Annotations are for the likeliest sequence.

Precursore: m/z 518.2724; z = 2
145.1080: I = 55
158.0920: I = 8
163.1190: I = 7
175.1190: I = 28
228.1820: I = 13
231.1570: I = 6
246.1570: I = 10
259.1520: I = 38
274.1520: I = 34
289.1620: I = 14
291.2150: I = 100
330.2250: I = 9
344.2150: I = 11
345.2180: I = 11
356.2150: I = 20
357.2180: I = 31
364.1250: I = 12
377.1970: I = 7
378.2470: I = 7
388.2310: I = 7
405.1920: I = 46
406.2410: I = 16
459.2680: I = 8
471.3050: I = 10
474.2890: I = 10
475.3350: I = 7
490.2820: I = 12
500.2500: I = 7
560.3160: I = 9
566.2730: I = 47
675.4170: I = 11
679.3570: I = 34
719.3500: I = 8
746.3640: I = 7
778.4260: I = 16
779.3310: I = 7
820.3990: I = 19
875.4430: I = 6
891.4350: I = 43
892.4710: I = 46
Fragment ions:
* 145.1080 = intact tag
* 158.0920 = y_1-NH3
* 175.1190 = y_1
* 388.2310 = b_3
* 459.2680 = b_4
* 719.3500 = y_6
* 820.3990 = y_7
Rank 1: (+144.10)-ATAAEC(+57.02)LR, fairly confident, 90%
Modified residues: an iTRAQ 4-plex tag on the N-terminus and carbamidomethylation on C6
Theoretical neutral mass: 1034.5301 Da
Matched intensity: 17%
Bonds covered: 5 of 7
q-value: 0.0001
Precursor neutral mass: 1034.530 Da

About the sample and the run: Species sampled: Mus musculus. Recorded for this sample: material: sperm; itraq mix: Cmtm4 knockout and wild type. Enzymatic digestion was performed using trypsin. Acquisition instrument: Q Exactive.